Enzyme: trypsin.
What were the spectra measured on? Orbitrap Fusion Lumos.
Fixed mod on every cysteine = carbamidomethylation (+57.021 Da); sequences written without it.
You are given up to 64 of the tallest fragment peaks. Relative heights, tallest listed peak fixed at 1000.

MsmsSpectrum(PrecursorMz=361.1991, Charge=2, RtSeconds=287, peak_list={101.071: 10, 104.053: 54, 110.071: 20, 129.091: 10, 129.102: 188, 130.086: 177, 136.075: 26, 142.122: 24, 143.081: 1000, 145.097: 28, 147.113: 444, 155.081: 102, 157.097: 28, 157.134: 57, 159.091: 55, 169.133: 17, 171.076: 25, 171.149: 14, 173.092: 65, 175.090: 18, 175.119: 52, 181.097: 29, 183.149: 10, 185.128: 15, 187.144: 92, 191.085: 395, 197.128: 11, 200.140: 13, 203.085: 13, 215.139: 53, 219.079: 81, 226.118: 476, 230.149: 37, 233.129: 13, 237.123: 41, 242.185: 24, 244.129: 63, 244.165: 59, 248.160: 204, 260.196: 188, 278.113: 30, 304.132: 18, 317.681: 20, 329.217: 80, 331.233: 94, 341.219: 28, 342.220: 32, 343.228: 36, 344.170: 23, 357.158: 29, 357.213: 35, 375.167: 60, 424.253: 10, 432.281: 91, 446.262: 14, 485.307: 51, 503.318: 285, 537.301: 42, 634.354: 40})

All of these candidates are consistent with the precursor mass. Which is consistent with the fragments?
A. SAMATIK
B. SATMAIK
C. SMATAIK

C: SMATAIK. Matched b and y ions: 5 for A, 5 for B and 8 for C.

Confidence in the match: 0.99
Ions assigned:
104.05: Imm-M
129.10: y1-H2O
130.09: y1-NH3
147.11: y1
191.09: a2
219.08: b2
226.12: internal ATA-H2O
242.19: y2-H2O
244.13: internal ATA
260.20: y2
304.13: internal MAT
317.68: y6++
331.23: y3
357.21: internal ATAI
375.17: internal MATA
432.28: y4
485.31: y5-H2O
503.32: y5
634.35: y6